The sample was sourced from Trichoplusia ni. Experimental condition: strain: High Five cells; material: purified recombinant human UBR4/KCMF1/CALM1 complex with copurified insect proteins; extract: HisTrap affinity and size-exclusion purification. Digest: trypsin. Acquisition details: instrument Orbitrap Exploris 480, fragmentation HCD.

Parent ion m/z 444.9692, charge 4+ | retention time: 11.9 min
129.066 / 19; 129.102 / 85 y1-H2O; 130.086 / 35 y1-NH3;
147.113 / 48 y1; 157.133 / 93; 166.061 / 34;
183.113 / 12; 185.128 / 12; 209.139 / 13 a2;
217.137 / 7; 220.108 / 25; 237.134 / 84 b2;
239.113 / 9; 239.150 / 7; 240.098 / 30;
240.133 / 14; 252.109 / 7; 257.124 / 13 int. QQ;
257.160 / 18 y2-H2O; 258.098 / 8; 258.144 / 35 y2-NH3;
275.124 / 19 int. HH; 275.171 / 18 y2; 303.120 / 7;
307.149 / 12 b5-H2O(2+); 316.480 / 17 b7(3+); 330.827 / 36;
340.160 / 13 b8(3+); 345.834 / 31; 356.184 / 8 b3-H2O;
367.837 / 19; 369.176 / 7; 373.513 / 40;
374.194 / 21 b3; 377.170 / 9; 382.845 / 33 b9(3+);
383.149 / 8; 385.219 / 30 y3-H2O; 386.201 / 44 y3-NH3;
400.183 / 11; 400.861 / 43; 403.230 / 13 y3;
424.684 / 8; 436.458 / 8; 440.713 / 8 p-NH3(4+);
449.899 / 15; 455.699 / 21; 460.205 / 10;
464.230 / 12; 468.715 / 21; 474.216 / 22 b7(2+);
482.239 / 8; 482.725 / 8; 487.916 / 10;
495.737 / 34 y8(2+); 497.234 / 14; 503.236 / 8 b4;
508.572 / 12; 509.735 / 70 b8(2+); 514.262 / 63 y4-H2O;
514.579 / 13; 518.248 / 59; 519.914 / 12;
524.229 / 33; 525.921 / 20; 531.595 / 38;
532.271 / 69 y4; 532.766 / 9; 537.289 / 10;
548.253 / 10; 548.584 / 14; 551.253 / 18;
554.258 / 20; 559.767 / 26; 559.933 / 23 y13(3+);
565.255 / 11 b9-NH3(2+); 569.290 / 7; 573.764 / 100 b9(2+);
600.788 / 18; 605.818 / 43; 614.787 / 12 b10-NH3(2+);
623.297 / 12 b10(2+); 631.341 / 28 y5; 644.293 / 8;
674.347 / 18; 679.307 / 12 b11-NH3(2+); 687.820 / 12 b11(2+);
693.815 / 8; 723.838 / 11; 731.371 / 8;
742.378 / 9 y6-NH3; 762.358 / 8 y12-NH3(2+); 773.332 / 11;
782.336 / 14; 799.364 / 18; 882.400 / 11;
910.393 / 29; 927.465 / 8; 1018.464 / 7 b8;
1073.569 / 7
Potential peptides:
1) VHHEQRC[Carbamidomethyl]AQVEQQK: 99%
Modifications: carbamidomethylation on C7
Calculated monoisotopic mass: 1775.8485 Da
Cleavages seen: 12 of 13
Source protein: Nuclear pore complex protein (LOC113505821, A0A7E5WVA0)
Location: 694-707
Species: Trichoplusia ni